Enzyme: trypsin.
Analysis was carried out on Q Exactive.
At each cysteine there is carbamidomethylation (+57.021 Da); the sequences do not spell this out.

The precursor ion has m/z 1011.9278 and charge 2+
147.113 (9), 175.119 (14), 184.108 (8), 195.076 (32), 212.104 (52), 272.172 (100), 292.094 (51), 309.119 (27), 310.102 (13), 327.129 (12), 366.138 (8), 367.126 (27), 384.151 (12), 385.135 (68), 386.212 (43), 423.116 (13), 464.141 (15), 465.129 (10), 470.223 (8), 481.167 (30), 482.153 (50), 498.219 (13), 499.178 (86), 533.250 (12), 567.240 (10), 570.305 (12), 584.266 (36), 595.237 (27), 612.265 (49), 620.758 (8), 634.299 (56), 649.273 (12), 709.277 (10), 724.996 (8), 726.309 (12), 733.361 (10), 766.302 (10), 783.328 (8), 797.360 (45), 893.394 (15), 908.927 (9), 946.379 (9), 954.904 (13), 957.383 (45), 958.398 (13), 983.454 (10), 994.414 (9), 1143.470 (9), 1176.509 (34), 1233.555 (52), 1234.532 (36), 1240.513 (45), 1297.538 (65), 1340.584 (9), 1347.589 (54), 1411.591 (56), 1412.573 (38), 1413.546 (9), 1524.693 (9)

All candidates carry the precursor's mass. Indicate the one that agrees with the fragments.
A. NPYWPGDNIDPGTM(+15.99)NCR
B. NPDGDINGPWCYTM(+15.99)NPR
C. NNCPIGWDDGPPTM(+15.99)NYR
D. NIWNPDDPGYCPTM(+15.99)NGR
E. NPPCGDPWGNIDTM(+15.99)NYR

Answer: B (NPDGDINGPWCYTM(+15.99)NPR).

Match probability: 99%
Annotation:
| m/z | ion |
|---|---|
| 175.119 | y1 |
| 184.108 | a2 |
| 195.076 | b2-17 |
| 212.104 | b2 |
| 272.172 | y2 |
| 309.119 | b3-18 |
| 310.102 | b3-17 |
| 327.129 | b3 |
| 366.138 | b4-18 |
| 367.126 | b4-17 |
| 384.151 | b4 |
| 385.135 | internal-PDGD |
| 386.212 | y3 |
| 481.167 | b5-18 |
| 482.153 | b5-17 |
| 498.219 | internal-PDGDI |
| 499.178 | b5 |
| 533.250 | y4 |
| 584.266 | a6 |
| 595.237 | b6-17 |
| 612.265 | b6 |
| 620.758 | y9(2+) |
| 634.299 | y5 |
| 649.273 | y10(2+) |
| 709.277 | b7-17 |
| 726.309 | b7 |
| 733.361 | y6-64 |
| 766.302 | b8-17 |
| 783.328 | b8 |
| 797.360 | y6 |
| 893.394 | y7-64 |
| 946.379 | y16-17(2+) |
| 954.904 | y16(2+) |
| 957.383 | y7 |
| 1143.470 | y8 |
| 1233.555 | y10-64 |
| 1240.513 | y9 |
| 1297.538 | y10 |
| 1347.589 | y11-64 |
| 1411.591 | y11 |
| 1524.693 | y12 |